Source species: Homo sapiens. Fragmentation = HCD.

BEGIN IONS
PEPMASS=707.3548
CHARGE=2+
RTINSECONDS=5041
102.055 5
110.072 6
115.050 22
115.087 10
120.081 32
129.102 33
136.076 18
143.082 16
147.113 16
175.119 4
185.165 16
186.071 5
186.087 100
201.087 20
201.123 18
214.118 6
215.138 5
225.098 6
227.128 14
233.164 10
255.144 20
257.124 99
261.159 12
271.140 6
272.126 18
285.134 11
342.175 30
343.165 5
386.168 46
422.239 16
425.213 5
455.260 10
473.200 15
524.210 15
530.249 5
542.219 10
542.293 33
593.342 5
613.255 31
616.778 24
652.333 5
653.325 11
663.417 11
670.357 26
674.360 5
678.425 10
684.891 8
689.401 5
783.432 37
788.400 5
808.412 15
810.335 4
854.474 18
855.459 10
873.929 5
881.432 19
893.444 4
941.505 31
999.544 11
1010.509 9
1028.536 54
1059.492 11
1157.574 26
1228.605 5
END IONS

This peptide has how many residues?
It contains 14 residues.

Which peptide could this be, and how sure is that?
(carb)-AAAESSAIQSISHV (confident)

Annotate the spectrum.
255.144: y2, 342.175: y3, 455.260: y4, 542.293: y5, 670.357: y6, 783.432: y7, 854.474: y8, 941.505: y9, 1028.536: y10, 1157.574: y11, 1228.605: y12, 115.050: b1, 186.087: b2, 257.124: b3, 386.168: b4, 473.200: b5, 652.333: y6-H2O, 653.325: y6-NH3, 1010.509: y10-H2O, 542.219: b6-H2O, 613.255: b7-H2O, 115.087: internal-AA-CO, 143.082: internal-AA, 201.087: internal-AE, 201.123: internal-SI, 225.098: internal-SH, 272.126: internal-AAE, 425.213: internal-SISH, 102.055: immonium E, 110.072: immonium H